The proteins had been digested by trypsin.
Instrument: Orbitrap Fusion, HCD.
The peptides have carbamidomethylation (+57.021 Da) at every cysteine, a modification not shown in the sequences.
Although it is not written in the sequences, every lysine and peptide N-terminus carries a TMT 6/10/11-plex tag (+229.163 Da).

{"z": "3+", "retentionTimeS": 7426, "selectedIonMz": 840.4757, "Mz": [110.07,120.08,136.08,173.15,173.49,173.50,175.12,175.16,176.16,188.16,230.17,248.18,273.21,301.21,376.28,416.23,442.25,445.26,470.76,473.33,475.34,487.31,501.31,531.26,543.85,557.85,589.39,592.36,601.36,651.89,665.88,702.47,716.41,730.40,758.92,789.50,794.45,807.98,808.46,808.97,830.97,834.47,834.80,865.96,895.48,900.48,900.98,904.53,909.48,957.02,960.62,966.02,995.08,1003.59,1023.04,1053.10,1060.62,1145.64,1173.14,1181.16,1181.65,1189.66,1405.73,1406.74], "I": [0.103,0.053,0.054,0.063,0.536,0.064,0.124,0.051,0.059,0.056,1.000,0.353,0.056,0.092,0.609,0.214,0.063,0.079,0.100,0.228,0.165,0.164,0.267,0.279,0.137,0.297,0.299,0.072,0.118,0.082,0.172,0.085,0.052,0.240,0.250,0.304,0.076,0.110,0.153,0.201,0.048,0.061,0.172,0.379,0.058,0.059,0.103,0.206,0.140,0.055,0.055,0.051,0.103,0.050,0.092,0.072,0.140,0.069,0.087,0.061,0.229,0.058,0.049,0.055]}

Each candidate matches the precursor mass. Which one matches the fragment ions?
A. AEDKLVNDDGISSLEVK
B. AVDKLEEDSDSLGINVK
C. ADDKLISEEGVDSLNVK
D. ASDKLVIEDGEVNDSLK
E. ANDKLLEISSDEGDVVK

Best fit: C
b and y ions with a match: 6 for A, 10 for B, 24 for C, 5 for D and 6 for E.

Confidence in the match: secure
Peak annotations: 230.17 = tag ion | 273.21 = a1 | 301.21 = b1 | 376.28 = y1 | 416.23 = b2 | 475.34 = y2 | 501.31 = b5 2+ | 531.26 = b3 | 557.85 = b6 2+ | 589.39 = y3 | 592.36 = b7-H2O 2+ | 601.36 = b7 2+ | 665.88 = b8 2+ | 702.47 = y4 | 730.40 = b9 2+ | 758.92 = b10 2+ | 789.50 = y5 | 834.47 = p-H2O 3+ | 834.80 = p-NH3 3+ | 865.96 = b12 2+ | 900.48 = b13-H2O 2+ | 900.98 = b13-H2O 2+ iso1 | 904.53 = y6 | 909.48 = b13 2+ | 957.02 = b14-H2O 2+ | 966.02 = b14 2+ | 995.08 = y14 2+ | 1003.59 = y7 | 1023.04 = b15 2+ | 1060.62 = y8 | 1189.66 = y9 | 1405.73 = y11 | 1406.74 = y11 iso1